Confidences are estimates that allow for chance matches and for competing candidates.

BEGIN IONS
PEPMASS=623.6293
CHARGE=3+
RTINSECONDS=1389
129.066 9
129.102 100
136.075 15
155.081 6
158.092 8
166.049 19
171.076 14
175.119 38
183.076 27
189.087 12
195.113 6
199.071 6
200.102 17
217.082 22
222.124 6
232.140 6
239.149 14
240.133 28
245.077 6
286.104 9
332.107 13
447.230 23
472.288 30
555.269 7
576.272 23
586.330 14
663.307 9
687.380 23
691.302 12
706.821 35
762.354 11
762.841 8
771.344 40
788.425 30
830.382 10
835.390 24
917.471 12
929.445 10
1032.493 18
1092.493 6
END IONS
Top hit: AQKESSEYVRDESGQR (0.99)
Chemical formula: C75H121N25O31; Calculated monoisotopic mass: 1867.8660 Da; Mass error: +0.0 ppm; Intensity explained: 48%; Bond coverage: 9 of 15; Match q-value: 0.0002; Neutral mass: 1867.866 Da
Peak identities: 175.119 (y1) | 447.230 (y4) | 576.272 (y5) | 691.302 (y6) | 555.269 (y9 2+) | 663.307 (y11 2+) | 706.821 (y12 2+) | 771.344 (y13 2+) | 835.390 (y14 2+) | 200.102 (b2) | 158.092 (y1-NH3) | 929.445 (y8-NH3) | 183.076 (b2-NH3) | 189.087 (int. ES-CO) | 199.071 (int. ES-H2O) | 217.082 (int. ES) | 245.077 (int. DE) | 332.107 (int. DES) | 136.075 (Y immonium)

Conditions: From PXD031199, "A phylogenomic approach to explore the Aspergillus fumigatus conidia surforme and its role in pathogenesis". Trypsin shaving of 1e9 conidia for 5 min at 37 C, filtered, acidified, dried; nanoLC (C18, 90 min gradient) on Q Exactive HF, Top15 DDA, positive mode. Conditions of this sample: material: conidial surface peptides (trypsin shaving); medium: potato dextrose agar. Proteins were subjected to digestion with trypsin. Spectrometer: Q Exactive HF.